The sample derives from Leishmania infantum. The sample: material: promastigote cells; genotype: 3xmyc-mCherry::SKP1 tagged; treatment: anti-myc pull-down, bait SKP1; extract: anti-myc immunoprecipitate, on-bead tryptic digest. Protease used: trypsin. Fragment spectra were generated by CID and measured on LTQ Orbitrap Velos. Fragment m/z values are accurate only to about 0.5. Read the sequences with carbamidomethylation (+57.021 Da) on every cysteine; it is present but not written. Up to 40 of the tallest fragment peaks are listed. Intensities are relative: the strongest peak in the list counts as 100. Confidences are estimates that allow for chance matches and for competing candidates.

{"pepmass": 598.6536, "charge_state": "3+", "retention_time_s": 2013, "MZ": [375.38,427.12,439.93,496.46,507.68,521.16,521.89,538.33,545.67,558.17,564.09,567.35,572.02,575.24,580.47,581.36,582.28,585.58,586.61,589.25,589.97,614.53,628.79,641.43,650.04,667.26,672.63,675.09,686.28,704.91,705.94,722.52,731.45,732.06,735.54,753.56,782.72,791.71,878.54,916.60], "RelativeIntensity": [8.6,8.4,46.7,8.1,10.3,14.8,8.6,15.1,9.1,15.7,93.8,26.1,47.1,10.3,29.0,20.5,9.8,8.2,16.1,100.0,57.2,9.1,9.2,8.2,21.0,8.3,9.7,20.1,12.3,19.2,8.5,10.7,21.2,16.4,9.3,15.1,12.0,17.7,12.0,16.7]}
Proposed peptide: LVLGLAGEYPNEYLSR
Match confidence: 99%
PTMs: none
Calculated monoisotopic mass: 1792.9359 Da
Precursor error: +1.7 ppm
Intensity explained: 33%
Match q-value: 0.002
Identified fragments: {"564.09": "b11++", "439.93": "y7++", "650.04": "y11++", "791.71": "y14++", "916.60": "b9+", "753.56": "b8+", "538.33": "y4+", "878.54": "y7+", "614.53": "y10++", "375.38": "y3+", "667.26": "y5+", "496.46": "b5+"}